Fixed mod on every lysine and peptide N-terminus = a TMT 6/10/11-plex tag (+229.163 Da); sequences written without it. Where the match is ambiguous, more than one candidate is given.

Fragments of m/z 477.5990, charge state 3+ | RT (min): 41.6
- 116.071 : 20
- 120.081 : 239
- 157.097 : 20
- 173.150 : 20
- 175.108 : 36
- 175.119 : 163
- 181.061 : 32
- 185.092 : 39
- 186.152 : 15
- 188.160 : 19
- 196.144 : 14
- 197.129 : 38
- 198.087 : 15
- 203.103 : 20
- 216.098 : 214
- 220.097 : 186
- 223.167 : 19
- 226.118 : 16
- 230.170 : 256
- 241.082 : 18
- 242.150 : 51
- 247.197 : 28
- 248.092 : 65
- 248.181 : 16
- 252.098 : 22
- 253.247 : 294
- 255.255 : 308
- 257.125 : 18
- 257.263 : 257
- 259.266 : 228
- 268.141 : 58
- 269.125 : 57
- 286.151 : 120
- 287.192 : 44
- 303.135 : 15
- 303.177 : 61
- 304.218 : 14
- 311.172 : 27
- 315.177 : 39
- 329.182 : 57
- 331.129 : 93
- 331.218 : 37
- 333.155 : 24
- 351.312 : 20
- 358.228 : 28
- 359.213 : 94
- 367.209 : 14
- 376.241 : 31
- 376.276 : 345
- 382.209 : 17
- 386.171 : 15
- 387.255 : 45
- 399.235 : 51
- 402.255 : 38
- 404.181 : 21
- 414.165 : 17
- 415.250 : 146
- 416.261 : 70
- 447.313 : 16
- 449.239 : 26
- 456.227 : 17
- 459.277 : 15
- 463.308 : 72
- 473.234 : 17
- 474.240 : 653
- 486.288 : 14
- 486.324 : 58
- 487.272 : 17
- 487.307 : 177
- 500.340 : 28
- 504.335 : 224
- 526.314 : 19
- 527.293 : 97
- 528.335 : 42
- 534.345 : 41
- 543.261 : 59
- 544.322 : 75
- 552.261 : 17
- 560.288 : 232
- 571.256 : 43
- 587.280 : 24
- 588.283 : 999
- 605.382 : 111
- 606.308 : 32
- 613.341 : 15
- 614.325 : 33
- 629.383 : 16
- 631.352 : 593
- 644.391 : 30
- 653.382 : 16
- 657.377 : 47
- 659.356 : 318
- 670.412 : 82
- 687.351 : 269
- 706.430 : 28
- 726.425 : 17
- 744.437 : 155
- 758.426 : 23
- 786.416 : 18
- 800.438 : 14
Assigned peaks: 175.119 -> y1, 198.087 -> int(SQ-H2O), 216.098 -> int(SQ), 230.170 -> whole tag, 242.150 -> int(QI), 286.151 -> y2-NH3, 303.177 -> y2, 311.172 -> int(ISQ-H2O), 329.182 -> int(ISQ), 331.218 -> a1, 359.213 -> b1, 399.235 -> y3-NH3, 416.261 -> y3, 456.227 -> b2-H2O, 474.240 -> b2, 527.293 -> y4-NH3, 544.322 -> y4, 560.288 -> a3, 571.256 -> b3-NH3, 588.283 -> b3, 613.341 -> y5-H2O, 614.325 -> y5-NH3, 631.352 -> y5, 659.356 -> a4, 687.351 -> b4, 726.425 -> y6-H2O, 744.437 -> y6, 800.438 -> b5
Best match: EDNVISQIQR
Probability correct: 0.99
Mods: only the fixed ones; Calculated mass: 1429.7728 Da; Error: +1.7 ppm; Explained intensity: 52%; Backbone bonds with an ion: 9 of 9

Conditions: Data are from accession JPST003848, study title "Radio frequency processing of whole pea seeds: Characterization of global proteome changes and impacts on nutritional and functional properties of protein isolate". The material is from Lathyrus oleraceus subsp. oleraceus. Experimental condition: material: seed protein isolate. Cleavage enzyme: trypsin. For these measurements the instrument was Q Exactive.